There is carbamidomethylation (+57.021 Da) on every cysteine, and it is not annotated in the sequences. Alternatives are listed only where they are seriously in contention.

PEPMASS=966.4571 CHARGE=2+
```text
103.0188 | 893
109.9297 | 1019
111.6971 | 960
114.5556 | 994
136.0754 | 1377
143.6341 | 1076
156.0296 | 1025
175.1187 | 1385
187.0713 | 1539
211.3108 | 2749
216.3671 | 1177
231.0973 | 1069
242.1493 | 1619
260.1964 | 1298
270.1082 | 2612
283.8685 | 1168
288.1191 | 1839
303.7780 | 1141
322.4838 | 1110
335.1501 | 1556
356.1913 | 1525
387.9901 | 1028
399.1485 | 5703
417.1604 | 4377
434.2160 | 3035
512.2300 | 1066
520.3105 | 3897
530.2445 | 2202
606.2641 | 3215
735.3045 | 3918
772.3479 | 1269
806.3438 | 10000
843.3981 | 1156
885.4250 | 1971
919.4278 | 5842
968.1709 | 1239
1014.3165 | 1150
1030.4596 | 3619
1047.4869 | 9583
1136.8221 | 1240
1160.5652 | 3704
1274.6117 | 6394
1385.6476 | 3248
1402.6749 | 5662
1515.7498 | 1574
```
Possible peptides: {"DATEIQNIQIAEGDVCR": "99%"}
PTMs: only the fixed ones
Formula: C78H130N24O31S
Calculated monoisotopic mass: 1930.9055 Da
Precursor error: -3.0 ppm
Matched intensity: 78%
Bond coverage: 14 of 16
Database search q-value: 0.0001
Source protein: Vacuolar protein sorting-associated protein 26C (LOC116291810, A0A6P8HEN3)
Position in protein: 226-242
Measured neutral mass: 1930.900 Da
Order taken from the database: D1-A2, G13-D14
Peak assignments: 175.1187 y1; 335.1501 y2; 434.2160 y3; 606.2641 y5; 735.3045 y6; 806.3438 y7; 919.4278 y8; 1047.4869 y9; 1160.5652 y10; 1274.6117 y11; 1402.6749 y12; 1515.7498 y13; 187.0713 b2; 288.1191 b3; 417.1604 b4; 530.2445 b5; 772.3479 b7; 885.4250 b8; 1030.4596 y9-NH3; 1385.6476 y12-NH3; 270.1082 b3-H2O; 399.1485 b4-H2O; 512.2300 b5-H2O; 231.0973 internal TE; 242.1493 internal IQ; 356.1913 internal IQN

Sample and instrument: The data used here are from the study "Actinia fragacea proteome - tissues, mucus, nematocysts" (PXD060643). Sample organism: Actinia fragacea. Proteome survey of the sea anemone Actinia fragacea, comparing the venomous nematocyst extract with four tissues (acrorhagi, tentacles, mesenteric filaments, column) and mucus secretion. Nematocysts were isolated from pooled tentacles of specimen batches, and tissues and mucus were dissected from three specimens, to catalogue toxins, antimicrobial peptides and other bioactive proteins. Proteolysis was carried out with trypsin. Analysis was carried out on Q Exactive HF.